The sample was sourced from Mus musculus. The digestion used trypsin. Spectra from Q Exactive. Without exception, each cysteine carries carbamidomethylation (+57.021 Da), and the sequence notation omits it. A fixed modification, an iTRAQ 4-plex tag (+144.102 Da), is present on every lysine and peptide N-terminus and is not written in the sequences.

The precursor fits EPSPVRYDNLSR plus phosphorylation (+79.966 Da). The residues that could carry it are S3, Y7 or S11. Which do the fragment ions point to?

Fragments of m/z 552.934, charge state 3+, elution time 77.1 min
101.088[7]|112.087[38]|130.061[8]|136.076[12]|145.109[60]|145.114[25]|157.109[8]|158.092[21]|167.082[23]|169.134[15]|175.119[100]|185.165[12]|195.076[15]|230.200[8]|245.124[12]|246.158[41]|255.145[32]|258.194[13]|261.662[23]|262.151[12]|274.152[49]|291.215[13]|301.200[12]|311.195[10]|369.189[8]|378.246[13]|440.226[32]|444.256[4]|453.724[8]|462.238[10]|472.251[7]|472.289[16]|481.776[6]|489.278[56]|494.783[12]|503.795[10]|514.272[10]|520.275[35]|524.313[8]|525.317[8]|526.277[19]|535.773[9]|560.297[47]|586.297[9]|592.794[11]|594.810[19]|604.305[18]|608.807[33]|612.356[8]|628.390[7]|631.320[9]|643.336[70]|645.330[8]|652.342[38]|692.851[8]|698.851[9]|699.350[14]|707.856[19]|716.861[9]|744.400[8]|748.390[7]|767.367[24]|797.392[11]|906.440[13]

The signal assigned to y7^2 at 462.238, y9^2 at 560.297 and y6 at 767.367 is compatible with S3 and not with Y7. Evidence: y4 at 489.278, y9^2 at 560.297 and y6 at 767.367. Fits S3. Does not fit S11. The answer is S3, corresponding to EPS(+79.97)PVRYDNLSR.

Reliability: near certain
Peak identities: 112.087 -> imm. R-NH3 | 136.076 -> imm. Y | 145.109 -> cleaved tag | 157.109 -> y1-H2O | 158.092 -> y1-NH3 | 175.119 -> y1 | 245.124 -> y2-NH3 | 246.158 -> a1 | 262.151 -> y2 | 274.152 -> b1 | 440.226 -> b3-H3PO4 | 453.724 -> y7-NH3^2 | 462.238 -> y7^2 | 472.251 -> y4-NH3 | 489.278 -> y4 | 520.275 -> parent-H3PO4^3 | 535.773 -> b8-H3PO4^2 | 560.297 -> y9^2 | 586.297 -> y5-H2O | 592.794 -> b9-H3PO4^2 | 594.810 -> y10-H3PO4^2 | 604.305 -> y5 | 631.320 -> int. PVRYD | 643.336 -> y11-H3PO4^2 | 692.851 -> b11-H3PO4^2 | 767.367 -> y6 | 906.440 -> y7-NH3